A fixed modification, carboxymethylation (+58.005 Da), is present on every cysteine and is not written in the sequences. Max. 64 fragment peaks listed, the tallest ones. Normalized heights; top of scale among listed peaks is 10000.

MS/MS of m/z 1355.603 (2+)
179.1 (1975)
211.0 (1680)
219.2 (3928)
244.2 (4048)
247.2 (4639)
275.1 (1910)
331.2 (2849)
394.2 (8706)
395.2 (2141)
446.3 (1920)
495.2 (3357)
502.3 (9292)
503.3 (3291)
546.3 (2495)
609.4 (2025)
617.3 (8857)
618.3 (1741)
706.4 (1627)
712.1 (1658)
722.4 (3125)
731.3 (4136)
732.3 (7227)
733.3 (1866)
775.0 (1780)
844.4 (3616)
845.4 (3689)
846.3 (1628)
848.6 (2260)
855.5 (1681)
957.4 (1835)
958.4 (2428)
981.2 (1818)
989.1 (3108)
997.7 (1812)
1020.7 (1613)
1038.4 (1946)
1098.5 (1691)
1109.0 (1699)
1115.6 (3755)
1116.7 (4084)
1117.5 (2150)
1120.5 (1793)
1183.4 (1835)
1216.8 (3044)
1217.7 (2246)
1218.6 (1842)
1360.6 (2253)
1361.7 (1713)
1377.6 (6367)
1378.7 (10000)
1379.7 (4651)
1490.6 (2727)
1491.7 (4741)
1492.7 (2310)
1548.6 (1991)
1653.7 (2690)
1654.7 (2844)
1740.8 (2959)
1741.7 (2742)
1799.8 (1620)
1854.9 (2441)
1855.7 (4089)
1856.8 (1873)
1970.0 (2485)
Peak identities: y2 at 244.2; y3 at 331.2; y5 at 502.3; y6 at 617.3; y7 at 732.3; y8 at 845.4; y9 at 958.4; y11 at 1116.7; y13 at 1378.7; y14 at 1491.7; y18 at 1855.7; b2 at 247.2; b3 at 394.2; b4 at 495.2; b8 at 855.5; y11-H2O at 1098.5; y13-H2O at 1360.6; b7-H2O at 722.4; b11-H2O at 1038.4; a2 at 219.2; b3 isotope at 395.2; y5 isotope at 503.3; y6 isotope at 618.3; y7 isotope at 733.3; y8 isotope at 846.3; y11 isotope at 1117.5; y13-H2O isotope at 1361.7; y13 isotope at 1379.7; y14 isotope at 1492.7; y18 isotope at 1856.8
First choice: M(ox)VFTSSADGGSYICTGTLLN(deam)N(deam)GNSPK
How sure: uncertain
Could also be: M(ox)VFTSSADGGSYICTGTLLNN(deam)GN(deam)SPK - outside chance; M(ox)VFTSSADGGSYICTGTLLN(deam)NGN(deam)SPK - outside chance; M(ox)VFTSSADGGSYICTGTLLNNGN(deam)SPK with an M+1 precursor - outside chance

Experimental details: Digest: trypsin. The instrument in this experiment was Orbitrap Fusion Lumos; ions were fragmented by HCD. Fragments were measured at unit resolution, so match them within 0.5 m/z.